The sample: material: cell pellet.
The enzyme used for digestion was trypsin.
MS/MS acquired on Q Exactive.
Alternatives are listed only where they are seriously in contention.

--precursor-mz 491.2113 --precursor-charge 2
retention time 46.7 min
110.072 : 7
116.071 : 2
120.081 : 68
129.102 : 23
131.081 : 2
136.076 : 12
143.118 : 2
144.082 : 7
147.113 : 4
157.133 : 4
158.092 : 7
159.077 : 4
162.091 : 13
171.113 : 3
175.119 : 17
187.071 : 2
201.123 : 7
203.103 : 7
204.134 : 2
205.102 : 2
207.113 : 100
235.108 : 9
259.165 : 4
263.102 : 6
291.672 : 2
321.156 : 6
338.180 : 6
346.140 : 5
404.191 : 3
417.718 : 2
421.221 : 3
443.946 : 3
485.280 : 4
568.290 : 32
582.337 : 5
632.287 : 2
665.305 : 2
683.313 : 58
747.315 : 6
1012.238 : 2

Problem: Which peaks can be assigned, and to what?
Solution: {"y(1)": 175.119, "y(2)": 338.180, "y(4)": 632.287, "y(5)": 747.315, "b(2)": 235.108, "y(1)-NH3": 158.092, "y(2)-NH3": 321.156, "y(3)-CH4SO": 421.221, "y(4)-CH4SO": 568.290, "y(5)-CH4SO": 683.313, "a(2)": 207.113, "internal FD": 263.102, "imm(F)": 120.081, "imm(Y)": 136.076}

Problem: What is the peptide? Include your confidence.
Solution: SFDFM[Oxidation]YR
Probability: 0.99

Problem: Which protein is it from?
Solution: Aminopeptidase (FUT82_09760, A0AAE6IU81, Treponema phagedenis), residues 223 to 229 (shared; other genes: 1).

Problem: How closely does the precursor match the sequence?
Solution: Calculated m/z: 491.2104; error: +1.9 ppm.